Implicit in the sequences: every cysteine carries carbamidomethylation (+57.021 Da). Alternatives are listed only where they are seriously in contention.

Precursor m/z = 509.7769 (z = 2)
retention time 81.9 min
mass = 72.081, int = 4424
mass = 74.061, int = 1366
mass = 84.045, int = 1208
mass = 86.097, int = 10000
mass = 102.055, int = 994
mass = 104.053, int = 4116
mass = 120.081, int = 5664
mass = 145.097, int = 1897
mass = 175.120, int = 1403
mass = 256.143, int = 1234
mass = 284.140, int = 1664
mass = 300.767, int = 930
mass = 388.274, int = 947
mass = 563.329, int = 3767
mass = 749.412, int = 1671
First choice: TAPWGALFR
Posterior probability: 0.90
Next best: -
Modifications: none
Molecular formula: C49H71N13O11
Neutral mass: 1017.539 Da
Order not shown by the fragments: T1-P3, G5-F8
Annotated peaks: 74.061 = a1 | 86.097 = L/I immonium | 120.081 = F immonium | 145.097 = a2 | 175.120 = y1 | 256.143 = PW-CO internal | 284.140 = PW internal | 563.329 = y5 | 749.412 = y6

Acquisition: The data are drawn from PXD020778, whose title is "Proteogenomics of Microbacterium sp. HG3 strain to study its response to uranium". The sample was prepared from Microbacterium sp. Recorded for this sample: strain: HG3. Digest: trypsin. These spectra were measured on Q Exactive HF.